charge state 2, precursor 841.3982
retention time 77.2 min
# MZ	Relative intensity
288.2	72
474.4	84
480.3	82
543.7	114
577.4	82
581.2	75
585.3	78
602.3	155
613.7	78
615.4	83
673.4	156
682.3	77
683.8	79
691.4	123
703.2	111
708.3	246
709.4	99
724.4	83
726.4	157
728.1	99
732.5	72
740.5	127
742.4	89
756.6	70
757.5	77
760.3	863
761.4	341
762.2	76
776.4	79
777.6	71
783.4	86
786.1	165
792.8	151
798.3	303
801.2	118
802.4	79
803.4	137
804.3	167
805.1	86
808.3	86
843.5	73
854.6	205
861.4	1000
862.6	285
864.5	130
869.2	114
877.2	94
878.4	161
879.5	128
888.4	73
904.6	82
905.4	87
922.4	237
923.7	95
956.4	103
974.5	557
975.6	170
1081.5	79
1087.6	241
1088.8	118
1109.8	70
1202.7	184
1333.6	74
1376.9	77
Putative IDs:
* M[Oxidation]SNMDLLTGTQGEIR (moderate, 80%)
* MSNM[Oxidation]DLLTGTQGEIR (very low, 20%)
The site of the modification is ambiguous.
Peak identities, taking the likeliest candidate: y2 +IR = 288.2, y4 +GE = 474.4, y5 +Q = 602.3, y6 +T = 703.2, y7 +G = 760.3, y8 +T = 861.4, y9 +L = 974.5, y10 +L = 1087.6, y11 +D = 1202.7, y12 +M = 1333.6, y13++ +N = 724.4, b4 = 480.3, b6 +DL = 708.3, b8 +LT = 922.4, y5-NH3 = 585.3, y8-H2O = 843.5, b7-H2O = 803.4, b7-NH3 = 804.3, b8-NH3 = 905.4, b6 isotope = 709.4, y7 isotope = 761.4, y8 isotope = 862.6, y9 isotope = 975.6

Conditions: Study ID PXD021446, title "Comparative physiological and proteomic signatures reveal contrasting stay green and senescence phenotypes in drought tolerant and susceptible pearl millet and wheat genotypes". The study's record names Triticum aestivum and [Pennisetum] glaucum subsp. monodii. Comparative physiological and proteomic study of drought stress responses in drought-tolerant and susceptible genotypes of pearl millet (843-22B, ICTP8203) and wheat (White Fife, TRI 5630). Roots, leaves and seeds were collected from well-watered control and drought-stressed plants with four biological replicates per condition to define stay-green and senescence proteome signatures. Experimental condition: extract: total protein, SDS-PAGE pre-fractionated, in-gel tryptic digest. Digestion protease: trypsin. The spectra come from LTQ Orbitrap Elite, and fragmentation was by CID. Fragment m/z values are accurate only to about 0.5.